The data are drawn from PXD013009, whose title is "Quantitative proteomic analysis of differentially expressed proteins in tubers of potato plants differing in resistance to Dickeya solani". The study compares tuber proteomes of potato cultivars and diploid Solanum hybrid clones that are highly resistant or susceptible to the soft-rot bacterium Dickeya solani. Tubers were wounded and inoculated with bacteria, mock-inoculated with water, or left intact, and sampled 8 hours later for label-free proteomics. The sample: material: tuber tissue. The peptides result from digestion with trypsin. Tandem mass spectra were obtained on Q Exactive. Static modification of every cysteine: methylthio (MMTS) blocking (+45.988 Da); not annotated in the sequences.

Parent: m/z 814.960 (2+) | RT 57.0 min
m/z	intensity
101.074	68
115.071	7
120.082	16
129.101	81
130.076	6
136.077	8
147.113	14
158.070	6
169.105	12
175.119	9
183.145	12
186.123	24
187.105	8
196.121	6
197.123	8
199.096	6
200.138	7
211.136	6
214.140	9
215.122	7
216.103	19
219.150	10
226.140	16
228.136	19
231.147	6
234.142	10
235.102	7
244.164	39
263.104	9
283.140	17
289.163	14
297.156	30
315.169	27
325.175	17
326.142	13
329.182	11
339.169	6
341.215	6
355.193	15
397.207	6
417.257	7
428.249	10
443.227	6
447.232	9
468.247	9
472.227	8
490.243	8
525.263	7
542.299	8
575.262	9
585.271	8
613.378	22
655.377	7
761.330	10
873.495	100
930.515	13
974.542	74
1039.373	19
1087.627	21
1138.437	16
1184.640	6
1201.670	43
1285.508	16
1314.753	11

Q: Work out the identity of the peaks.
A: 175.119 [y1+] | 289.163 [y3+] | 417.257 [y4+] | 613.378 [y6+] | 873.495 [y8+] | 974.542 [y9+] | 1087.627 [y10+] | 1201.670 [y11+] | 1314.753 [y12+] | 187.105 [b2+] | 315.169 [b3+] | 428.249 [b4+] | 542.299 [b5+] | 655.377 [b6+] | 1184.640 [y11-NH3+] | 297.156 [b3-H2O+] | 525.263 [b5-NH3+] | 329.182 [int(SQI)] | 443.227 [int(SQIN)] | 136.077 [imm. Y]

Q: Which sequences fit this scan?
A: VSQINITPYPVKGGR
How sure: 0.99
Also possible: nothing close

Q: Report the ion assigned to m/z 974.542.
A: Peak m/z 974.542 -> y9+: the last 9 residues (TPYPVKGGR), charge 1+.

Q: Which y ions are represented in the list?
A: y1, y3, y4, y6, y8, y9, y10, y11 and y12.

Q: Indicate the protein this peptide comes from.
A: ML domain protein (M1BX50), residues 41 to 55.

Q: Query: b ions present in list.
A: b2, b3, b4, b5 and b6.